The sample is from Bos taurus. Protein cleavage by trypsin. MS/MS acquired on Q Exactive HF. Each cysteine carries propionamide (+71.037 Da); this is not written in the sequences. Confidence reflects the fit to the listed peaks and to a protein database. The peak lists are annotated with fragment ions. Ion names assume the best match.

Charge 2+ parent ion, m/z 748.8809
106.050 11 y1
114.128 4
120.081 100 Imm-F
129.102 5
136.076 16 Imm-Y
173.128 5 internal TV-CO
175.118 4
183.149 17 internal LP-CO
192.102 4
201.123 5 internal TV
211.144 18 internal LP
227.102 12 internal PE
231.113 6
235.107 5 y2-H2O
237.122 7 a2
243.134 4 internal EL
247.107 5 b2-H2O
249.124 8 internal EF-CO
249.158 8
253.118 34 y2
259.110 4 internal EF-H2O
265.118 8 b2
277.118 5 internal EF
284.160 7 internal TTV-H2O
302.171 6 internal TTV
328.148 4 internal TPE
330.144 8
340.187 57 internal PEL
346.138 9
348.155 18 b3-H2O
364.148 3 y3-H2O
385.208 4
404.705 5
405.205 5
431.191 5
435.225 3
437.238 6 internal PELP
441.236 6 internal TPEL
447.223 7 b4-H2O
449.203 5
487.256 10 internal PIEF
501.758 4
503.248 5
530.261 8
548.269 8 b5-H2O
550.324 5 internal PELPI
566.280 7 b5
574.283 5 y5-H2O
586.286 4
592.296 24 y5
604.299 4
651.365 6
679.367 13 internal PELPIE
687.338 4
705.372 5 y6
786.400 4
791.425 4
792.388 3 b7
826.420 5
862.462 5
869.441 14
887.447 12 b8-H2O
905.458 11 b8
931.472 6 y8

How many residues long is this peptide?
The peptide has 13 residues.

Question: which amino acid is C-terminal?
Serine, symbol S.

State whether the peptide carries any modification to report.
No, none to report.

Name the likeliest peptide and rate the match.
YTTVTPELPIEFS 0.99

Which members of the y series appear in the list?
y1, y2, y5, y6 and y8.

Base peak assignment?
m/z 120.081 = Imm-F; the immonium ion of phenylalanine.

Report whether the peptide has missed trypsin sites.
It has none.